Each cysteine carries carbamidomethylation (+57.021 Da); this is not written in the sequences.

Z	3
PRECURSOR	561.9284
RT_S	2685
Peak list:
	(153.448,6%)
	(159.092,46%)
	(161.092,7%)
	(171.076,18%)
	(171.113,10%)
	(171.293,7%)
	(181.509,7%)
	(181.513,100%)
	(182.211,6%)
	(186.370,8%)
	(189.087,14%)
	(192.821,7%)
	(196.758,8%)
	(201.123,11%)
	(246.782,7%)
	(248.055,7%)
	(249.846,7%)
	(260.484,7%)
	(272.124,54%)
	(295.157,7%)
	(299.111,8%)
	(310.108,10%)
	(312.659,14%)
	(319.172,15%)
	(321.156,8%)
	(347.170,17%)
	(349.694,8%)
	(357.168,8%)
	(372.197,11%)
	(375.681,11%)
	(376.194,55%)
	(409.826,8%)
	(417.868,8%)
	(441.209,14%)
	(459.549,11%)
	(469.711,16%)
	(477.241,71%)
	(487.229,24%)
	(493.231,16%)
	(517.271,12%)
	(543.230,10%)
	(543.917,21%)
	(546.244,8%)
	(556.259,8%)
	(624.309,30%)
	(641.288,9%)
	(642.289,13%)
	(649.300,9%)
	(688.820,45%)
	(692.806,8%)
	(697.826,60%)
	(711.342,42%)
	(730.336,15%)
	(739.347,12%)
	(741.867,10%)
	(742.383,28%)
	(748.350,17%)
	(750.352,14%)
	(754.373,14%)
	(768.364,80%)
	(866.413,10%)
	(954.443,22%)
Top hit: STTPTGGQWGSFTGGSR (0.99)
Modified residues: none
Chemical formula: C71H106N22O26
Error: -0.9 ppm
Bonds covered: 10 of 16
Taxon: Chlamydomonas reinhardtii
Neutral mass: 1682.763 Da
Order taken from the database: S1-T2, T5-Q8, G15-R17
Fragment annotation: imm W at 159.092, a2 at 161.092, b2-H2O at 171.076, b2 at 189.087, b3-H2O at 272.124, y6++ at 312.659, y3 at 319.172, y7-H2O++ at 347.170, y8-H2O++ at 375.681, y4 at 376.194, PTGGQ internal at 441.209, y5 at 477.241, precursor-NH3+++ at 556.259, y6 at 624.309, y13++ at 649.300, y14-H2O++ at 688.820, y14++ at 697.826, y7 at 711.342, b8 at 730.336, y15-H2O++ at 739.347, y15++ at 748.350, y8-H2O at 750.352, y8 at 768.364, y9 at 954.443

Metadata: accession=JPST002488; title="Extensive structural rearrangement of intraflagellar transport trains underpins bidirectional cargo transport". Organism: Chlamydomonas reinhardtii. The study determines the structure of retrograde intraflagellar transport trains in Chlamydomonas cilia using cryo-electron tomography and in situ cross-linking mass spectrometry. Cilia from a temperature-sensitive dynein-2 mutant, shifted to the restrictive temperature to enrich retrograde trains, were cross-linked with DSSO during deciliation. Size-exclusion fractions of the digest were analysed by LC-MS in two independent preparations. Recorded for this sample: strain: CC-4422 (dhc1b-3, mt+); genotype: dhc1b-3 temperature-sensitive dynein-2 heavy chain mutant; material: cilia; treatment: 34 °C for 10 hours, in situ DSSO cross-linking; medium: Tris-acetate-phosphate (TAP); extract: DSSO cross-linked peptides, size exclusion chromatography fraction; fraction: SEC B12. The digest was prepared with trypsin. Note that the instrument was Orbitrap Eclipse.